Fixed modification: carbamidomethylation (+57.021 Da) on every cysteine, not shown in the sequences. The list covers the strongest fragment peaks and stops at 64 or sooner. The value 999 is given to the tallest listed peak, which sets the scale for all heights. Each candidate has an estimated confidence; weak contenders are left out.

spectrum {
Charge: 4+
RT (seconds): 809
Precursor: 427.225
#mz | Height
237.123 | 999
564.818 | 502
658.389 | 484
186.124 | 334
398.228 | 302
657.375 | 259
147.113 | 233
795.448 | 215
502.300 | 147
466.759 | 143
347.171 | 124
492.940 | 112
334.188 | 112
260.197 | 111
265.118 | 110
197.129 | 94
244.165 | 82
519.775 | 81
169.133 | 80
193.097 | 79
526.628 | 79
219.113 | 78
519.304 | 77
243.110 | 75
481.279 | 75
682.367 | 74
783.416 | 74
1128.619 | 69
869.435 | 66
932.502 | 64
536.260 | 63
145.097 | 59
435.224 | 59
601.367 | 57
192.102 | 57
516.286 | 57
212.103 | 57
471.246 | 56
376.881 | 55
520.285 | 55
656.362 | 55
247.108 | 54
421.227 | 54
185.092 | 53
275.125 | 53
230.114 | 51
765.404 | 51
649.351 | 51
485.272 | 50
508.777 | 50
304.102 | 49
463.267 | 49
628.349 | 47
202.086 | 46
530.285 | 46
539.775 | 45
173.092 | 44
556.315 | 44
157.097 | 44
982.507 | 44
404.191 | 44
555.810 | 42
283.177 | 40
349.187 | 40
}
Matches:
#1 GPKPTFGQQHQQQPK | highly likely
Modifications: none | Molecular formula: C75H116N24O22 | Intensity explained: 10% | Cleavages seen: 7 of 14 | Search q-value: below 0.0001 | Organism: Bos taurus | Neutral mass: 1704.871 Da
Identified fragments:
| m/z | ion |
|---|---|
| 147.113 | y1 |
| 244.165 | y2 |
| 283.177 | b3 |
| 463.267 | b5-H2O |
| 471.246 | b9++ |
| 481.279 | b5 |
| 539.775 | b10++ |
| 628.349 | b6 |
| 765.404 | y6 |

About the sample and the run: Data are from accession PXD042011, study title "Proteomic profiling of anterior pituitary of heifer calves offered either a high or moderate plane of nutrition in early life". The sample under study is from Bos taurus. Proteolytic enzyme: trypsin. Tandem mass spectra were obtained on Q Exactive HF by means of HCD fragmentation.